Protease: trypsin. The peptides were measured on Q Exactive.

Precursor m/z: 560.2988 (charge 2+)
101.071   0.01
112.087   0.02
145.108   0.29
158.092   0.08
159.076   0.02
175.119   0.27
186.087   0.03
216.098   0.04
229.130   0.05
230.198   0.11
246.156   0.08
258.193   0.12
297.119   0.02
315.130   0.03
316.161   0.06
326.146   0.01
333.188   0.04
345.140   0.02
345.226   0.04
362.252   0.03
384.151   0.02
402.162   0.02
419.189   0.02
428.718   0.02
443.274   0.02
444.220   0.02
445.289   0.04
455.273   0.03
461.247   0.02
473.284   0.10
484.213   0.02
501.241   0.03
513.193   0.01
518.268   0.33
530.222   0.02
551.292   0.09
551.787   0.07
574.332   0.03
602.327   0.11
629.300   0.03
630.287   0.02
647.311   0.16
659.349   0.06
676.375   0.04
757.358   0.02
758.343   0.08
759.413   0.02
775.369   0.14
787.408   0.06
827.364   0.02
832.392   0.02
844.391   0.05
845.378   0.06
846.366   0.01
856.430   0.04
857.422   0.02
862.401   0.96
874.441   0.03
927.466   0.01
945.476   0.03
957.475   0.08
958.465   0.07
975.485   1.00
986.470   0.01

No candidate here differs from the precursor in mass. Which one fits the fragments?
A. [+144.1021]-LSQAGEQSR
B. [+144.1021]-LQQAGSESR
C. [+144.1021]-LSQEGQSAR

C, [+144.1021]-LSQEGQSAR.

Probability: 0.99
Peak identities: y1 175.119; y2 246.156; y3 333.188; y4 461.247; y5 518.268; y6 647.311; y7 775.369; y8 862.401; b1 258.193; b2 345.226; b3 473.284; b4 602.327; b5 659.349; b6 787.408; b7 874.441; b8 945.476; y1-17 158.092; y2-17 229.130; y3-17 316.161; y4-17 444.220; y5-17 501.241; y6-18 629.300; y6-17 630.287; y7-18 757.358; y7-17 758.343; y8-18 844.391; y8-17 845.378; b3-18 455.273; b7-18 856.430; b8-18 927.466; a1 230.198; a3 445.289; a4 574.332; a6 759.413; p-18^2 551.292; p-17^2 551.787; int. SA 159.076; int. GQ 186.087; int. SQ 216.098; int. QEG-18 297.119; int. QEG 315.130; int. SQE 345.140; int. SQEG 402.162; imm Q 101.071; imm R-17 112.087; tag ion 145.108